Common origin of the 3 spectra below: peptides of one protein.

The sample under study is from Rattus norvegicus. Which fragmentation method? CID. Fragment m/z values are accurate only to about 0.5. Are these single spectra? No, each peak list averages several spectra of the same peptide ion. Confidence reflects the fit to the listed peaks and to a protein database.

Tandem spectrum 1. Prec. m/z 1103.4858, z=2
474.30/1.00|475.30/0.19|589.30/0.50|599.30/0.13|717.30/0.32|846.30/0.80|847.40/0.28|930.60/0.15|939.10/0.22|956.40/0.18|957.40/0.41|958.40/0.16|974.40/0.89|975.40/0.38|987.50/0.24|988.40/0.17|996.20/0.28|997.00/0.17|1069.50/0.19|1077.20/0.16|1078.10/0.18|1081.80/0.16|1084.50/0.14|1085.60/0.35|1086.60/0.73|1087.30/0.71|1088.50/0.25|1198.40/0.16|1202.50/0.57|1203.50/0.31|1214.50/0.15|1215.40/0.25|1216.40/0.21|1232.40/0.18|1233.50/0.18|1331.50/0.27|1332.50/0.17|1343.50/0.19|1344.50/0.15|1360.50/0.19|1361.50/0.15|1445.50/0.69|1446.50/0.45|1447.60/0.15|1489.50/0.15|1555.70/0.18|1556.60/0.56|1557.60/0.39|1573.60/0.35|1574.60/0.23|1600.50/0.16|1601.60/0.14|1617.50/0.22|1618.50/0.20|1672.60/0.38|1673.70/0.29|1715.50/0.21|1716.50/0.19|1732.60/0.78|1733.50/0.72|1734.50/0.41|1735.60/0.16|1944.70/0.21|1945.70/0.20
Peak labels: 474.30 is y4, 589.30 is y5 +D, 717.30 is y6 +Q, 846.30 is y7 +E, 974.40 is y8 +Q, 1087.30 is y9 +I, 1202.50 is y10 +D, 1331.50 is y11 +E, 1445.50 is y12 +N, 1573.60 is y13 +Q, 1672.60 is y14 +V, 939.10 is y16 2+ +GF, 996.20 is y17 2+ +N, 1232.40 is b11, 1360.50 is b12 +Q, 1489.50 is b13 +E, 1732.60 is b15 +QD, 1944.70 is b17 +PD, 956.40 is y8-H2O, 1069.50 is y9-H2O, 1555.70 is y13-H2O, 1556.60 is y13-NH3, 1214.50 is b11-H2O, 1215.40 is b11-NH3, 1343.50 is b12-NH3, 475.30 is y4 M+1, 847.40 is y7 M+1, 975.40 is y8 M+1, 1088.50 is y9 M+1, 1203.50 is y10 M+1, 1216.40 is b11-NH3 M+1, 1332.50 is y11 M+1, 1344.50 is b12-NH3 M+1, 1361.50 is b12 M+1, 1446.50 is y12 M+1, 1557.60 is y13-NH3 M+1, 1574.60 is y13 M+1, 1673.70 is y14 M+1, 1733.50 is b15 M+1, 1945.70 is b17 M+1
Proposed sequence: TNNGFVQNEDIQEQDPDSR (99%)

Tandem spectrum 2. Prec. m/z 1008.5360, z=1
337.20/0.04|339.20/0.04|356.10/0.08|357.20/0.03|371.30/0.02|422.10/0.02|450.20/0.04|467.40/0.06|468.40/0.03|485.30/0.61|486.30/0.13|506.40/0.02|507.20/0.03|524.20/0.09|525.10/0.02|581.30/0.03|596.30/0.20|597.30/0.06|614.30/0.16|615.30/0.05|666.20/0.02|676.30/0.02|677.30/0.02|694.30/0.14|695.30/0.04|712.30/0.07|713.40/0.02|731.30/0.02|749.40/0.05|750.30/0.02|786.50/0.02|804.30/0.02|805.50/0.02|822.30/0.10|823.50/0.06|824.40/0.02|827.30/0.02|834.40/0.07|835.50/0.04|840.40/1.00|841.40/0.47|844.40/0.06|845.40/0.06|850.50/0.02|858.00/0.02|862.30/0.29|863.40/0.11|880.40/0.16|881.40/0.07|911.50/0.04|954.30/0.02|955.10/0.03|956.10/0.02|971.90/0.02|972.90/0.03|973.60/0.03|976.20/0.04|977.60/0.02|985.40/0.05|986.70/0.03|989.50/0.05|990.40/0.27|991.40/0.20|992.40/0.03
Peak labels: 485.30 is y4, 614.30 is y5 +E, 840.40 is y7 +PE, 524.20 is b5, 862.30 is b8 +PQL, 596.30 is y5-H2O, 822.30 is y7-H2O, 990.40 is precursor-H2O, 486.30 is y4 M+1, 525.10 is b5 M+1, 597.30 is y5-H2O M+1, 615.30 is y5 M+1, 841.40 is y7 M+1, 863.40 is b8 M+1
Proposed sequence: PAPEEPQLK (99%)

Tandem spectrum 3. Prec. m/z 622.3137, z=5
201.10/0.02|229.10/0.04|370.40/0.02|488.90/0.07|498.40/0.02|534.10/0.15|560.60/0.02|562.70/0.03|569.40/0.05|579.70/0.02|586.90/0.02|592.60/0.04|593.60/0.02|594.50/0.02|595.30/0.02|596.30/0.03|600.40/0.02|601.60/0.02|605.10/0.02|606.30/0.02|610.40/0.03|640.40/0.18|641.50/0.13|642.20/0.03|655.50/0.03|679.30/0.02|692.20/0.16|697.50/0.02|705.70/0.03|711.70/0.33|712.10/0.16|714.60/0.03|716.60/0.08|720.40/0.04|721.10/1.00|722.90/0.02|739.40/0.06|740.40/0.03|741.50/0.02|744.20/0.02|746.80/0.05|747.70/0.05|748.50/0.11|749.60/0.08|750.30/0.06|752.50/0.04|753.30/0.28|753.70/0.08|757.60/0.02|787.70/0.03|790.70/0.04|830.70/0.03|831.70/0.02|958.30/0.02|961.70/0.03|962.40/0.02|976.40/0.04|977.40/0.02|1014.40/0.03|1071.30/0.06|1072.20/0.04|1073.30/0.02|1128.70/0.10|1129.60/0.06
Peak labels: 498.40 is y4, 569.40 is y5 +A, 640.40 is y6 +A, 739.40 is y7 +V, 961.70 is y17 2+, 711.70 is y19 3+ +PI, 229.10 is b2 +VE, 748.50 is b6, 976.40 is b8 +ID, 488.90 is b8 2+, 1128.70 is b19 2+, 201.10 is a2, 534.10 is y14-H2O 3+ or y14-NH3 3+, 740.40 is y7 M+1, 977.40 is b8 M+1
Proposed sequence: VEDFKEIDPIFGTMKDFENLVAAVHDK (99%)

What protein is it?
Amino acid transporter heavy chain SLC3A1 (Slc3a1, Q64319).

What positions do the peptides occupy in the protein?
TNNGFVQNEDIQEQDPDSR (20-38), PAPEEPQLK (49-57), VEDFKEIDPIFGTMKDFENLVAAVHDK (174-200).

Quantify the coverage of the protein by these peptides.
8% coverage, from 55 of 683 residues.